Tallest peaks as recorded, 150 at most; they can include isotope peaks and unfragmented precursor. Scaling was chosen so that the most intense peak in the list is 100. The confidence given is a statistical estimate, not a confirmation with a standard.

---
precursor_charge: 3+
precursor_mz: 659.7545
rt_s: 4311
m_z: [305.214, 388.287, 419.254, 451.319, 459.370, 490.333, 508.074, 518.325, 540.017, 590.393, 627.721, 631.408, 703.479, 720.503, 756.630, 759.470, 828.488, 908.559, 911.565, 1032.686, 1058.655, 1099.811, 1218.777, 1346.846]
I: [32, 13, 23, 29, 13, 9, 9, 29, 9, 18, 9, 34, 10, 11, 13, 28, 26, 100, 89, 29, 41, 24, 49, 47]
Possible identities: {"[TMTpro]-NVIQSVLQAIRK[TMTpro]": 0.99}
Chemical formula: C76[13C]14H159N21[15N]4O23 | Monoisotopic mass: 1976.2392 Da | Mass error: +1.3 ppm | Share of listed intensity explained: 60% | Backbone bonds with an ion: 8 of 11 | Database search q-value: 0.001 | From protein: Cytoplasmic FMR1-interacting protein 1 (CYFIP1, Q7L576) | Organism: Homo sapiens | Neutral mass: 1976.242 Da | Order not shown by the fragments: S5-V6, Q8-A9, I10-R11
Peak identities: cleaved tag 305.214, b1 419.254, y1 451.319, a2 490.333, b2 518.325, y2-NH3 590.393, b3 631.408, y3-NH3 703.479, y3 720.503, b4 759.470, b5-H2O 828.488, y6 1032.686, b7 1058.655, y8 1218.777, y9 1346.846

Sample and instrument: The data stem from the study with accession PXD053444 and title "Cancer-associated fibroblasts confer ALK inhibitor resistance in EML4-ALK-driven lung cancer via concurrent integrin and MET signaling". The sample comes from Homo sapiens. Sample details: run type: fraction series; extract: whole proteome (no phospho-enrichment); tmt channels: vehicle (DMSO) or ALK inhibitor (AL1), monoculture or coculture with fibroblasts, 4 replicates each; fraction: 20. The proteins were cleaved with trypsin. The data come from Q Exactive.